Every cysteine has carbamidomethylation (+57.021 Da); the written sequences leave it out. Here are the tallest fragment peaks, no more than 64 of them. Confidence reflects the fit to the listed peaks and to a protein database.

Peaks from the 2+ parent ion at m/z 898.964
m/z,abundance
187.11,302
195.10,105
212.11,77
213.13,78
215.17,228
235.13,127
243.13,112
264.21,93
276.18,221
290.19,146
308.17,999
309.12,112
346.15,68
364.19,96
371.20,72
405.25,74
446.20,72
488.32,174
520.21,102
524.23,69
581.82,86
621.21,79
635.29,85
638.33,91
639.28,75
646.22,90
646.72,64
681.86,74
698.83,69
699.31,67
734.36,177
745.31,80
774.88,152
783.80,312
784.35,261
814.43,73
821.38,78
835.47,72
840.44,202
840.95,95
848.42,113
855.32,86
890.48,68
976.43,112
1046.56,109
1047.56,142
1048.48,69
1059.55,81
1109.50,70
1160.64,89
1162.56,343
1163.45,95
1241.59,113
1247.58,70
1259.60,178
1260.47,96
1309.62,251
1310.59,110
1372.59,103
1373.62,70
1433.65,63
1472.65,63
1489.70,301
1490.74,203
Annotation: 488.32 (y_4), 635.29 (y_5), 821.38 (y_7), 1489.70 (y_13), 745.31 (y_13(2+)), 308.17 (b_3), 405.25 (b_4), 520.21 (b_5), 621.21 (b_6), 734.36 (b_7), 848.42 (b_8), 976.43 (b_9), 1162.56 (b_11), 581.82 (b_11(2+)), 1309.62 (b_12), 783.80 (b_14(2+)), 840.44 (b_15(2+)), 213.13 (y_2-H2O), 1046.56 (y_9-NH3), 1259.60 (y_11-H2O), 1472.65 (y_13-NH3), 290.19 (b_3-H2O), 1163.45 (b_11 isotope), 1260.47 (y_11-H2O isotope), 1310.59 (b_12 isotope), 1490.74 (y_13 isotope)
Interpretation: LGHPDTLNQGEFKELV [secure]
Chemical formula: C80H125N21O26; Explained intensity: 54%; Backbone bonds with an ion: 11 of 15; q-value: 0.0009; Neutral mass: 1795.913 Da; Termini: one end was not made by the enzyme

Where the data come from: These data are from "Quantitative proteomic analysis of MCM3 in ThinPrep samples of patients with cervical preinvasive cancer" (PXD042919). Organism: Homo sapiens. Pilot clinical proteomics study testing whether proteins measured in residual ThinPrep cervical cytology samples (notably MCM3 and EVPL) can discriminate women with no lesion (NILM), ASC-US and low-grade lesion or worse (≥LSIL). These runs are the label-free DDA shotgun analyses of individual patient ThinPrep samples, measured in monthly batches on two Orbitrap instruments; targeted PRM was used for quantification. The digest was prepared with trypsin. Expect fragment mass errors of up to 0.5 m/z.